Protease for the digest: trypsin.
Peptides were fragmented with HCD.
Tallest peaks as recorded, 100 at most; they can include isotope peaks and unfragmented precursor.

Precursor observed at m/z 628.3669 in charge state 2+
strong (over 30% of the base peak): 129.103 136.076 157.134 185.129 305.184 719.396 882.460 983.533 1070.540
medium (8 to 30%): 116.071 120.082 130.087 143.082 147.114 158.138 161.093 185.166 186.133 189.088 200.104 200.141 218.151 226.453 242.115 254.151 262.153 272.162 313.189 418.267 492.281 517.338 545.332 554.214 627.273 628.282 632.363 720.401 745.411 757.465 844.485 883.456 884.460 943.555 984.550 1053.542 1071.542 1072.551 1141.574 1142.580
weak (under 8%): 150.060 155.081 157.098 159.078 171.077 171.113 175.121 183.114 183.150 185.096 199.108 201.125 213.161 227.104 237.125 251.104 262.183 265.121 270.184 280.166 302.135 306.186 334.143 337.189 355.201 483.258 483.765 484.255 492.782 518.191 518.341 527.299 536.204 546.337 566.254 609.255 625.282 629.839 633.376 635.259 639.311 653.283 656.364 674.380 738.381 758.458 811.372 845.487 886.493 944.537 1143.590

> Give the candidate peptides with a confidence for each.
LAQVVAEPSLTK
Certainty: high, 99%

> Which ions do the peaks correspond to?
147.114 (y1), 545.332 (y5), 674.380 (y6), 745.411 (y7), 844.485 (y8), 943.555 (y9), 185.129 (b2), 313.189 (b3), 129.103 (y1-H2O), 130.087 (y1-NH3), 656.364 (y6-H2O), 527.299 (y10-H2O++), 157.134 (a2), 270.184 (int(VVA)), 158.138 (a2 M+1), 186.133 (b2 M+1), 546.337 (y5 M+1), 845.487 (y8 M+1)

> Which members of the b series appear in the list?
b2 and b3.